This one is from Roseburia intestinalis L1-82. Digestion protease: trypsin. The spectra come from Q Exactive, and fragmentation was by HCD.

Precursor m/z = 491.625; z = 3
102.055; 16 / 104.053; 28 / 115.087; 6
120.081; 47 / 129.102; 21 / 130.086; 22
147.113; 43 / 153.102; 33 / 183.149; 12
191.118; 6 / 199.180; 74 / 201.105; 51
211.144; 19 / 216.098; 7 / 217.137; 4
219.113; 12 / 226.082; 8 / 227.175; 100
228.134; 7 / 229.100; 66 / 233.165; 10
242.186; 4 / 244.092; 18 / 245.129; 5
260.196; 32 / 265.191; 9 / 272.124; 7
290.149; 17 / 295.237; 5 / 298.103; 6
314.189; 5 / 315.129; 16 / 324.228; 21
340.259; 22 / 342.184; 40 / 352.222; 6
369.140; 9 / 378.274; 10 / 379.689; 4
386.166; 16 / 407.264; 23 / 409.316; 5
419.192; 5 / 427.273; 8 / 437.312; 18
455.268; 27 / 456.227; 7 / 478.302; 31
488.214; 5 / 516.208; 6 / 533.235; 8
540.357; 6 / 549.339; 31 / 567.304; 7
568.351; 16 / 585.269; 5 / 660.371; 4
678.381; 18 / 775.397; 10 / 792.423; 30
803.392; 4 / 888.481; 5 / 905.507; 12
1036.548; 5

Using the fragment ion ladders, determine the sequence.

The precursor, m/z 491.625 with charge state 3+, has neutral mass 1471.853 Da.

y series, read from the C-terminus, beginning at water plus a proton (19.018):
y1 147.113: +128.095 = K
y2 260.196: +113.083 = L/I
y3 407.264: +147.068 = F
y4 478.302: +71.038 = A
y5 549.339: +71.037 = A
y6 678.381: +129.042 = E
y7 792.423: +114.042 = N
y8 905.507: +113.084 = L/I
y9 1036.548: +131.041 = M
From the last y ion up to MH+: 436.31 = a stretch that the mass alone does not identify

In the b series, reading runs from the N-terminus and begins at a proton (1.007):
b2 227.175: +226.168 = possibly L/I + L/I
b3 340.259: +113.084 = L/I
b4 437.312: +97.053 = P
b5 568.351: +131.039 = M

Reading, N- to C-terminus: (226.168 Da)LPMLNEAAFLK (unresolved stretches are given as masses). Read L as L or I.

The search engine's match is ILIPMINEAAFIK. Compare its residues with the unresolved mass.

226.168 Da is IL, whose residues add up to 226.168.
The whole peptide comes to 1471.847 Da, against 1471.853 measured.

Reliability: 0.99
Peaks accounted for:
227.175,b2
199.180,a2
229.100,int PM
201.105,int PM-CO
120.081,imm(F)
147.113,y1
342.184,int IPM
260.196,y2
549.339,y5
478.302,y4
792.423,y7
104.053,imm(M)
455.268,int LIPM
407.264,y3
130.086,y1-NH3
340.259,b3
129.102,y1-H2O
324.228,int LIP
211.144,int IP
244.092,int NE
437.312,b4
678.381,y6
290.149,int AAF
102.055,imm(E)
386.166,int NEAA
315.129,int NEA
568.351,b5
183.149,int IP-CO
219.113,int AF
905.507,y8
775.397,y7-NH3
226.082,int NE-H2O
456.227,int PMIN
272.124,int EAA
228.134,int IN
567.304,y10^2+
216.098,int NE-CO
191.118,int AF-CO
540.357,a5
1036.548,y9
585.269,int PMINE
409.316,a4
488.214,int MINE
419.192,int EAAF
888.481,y8-NH3
242.186,y2-H2O
660.371,y6-H2O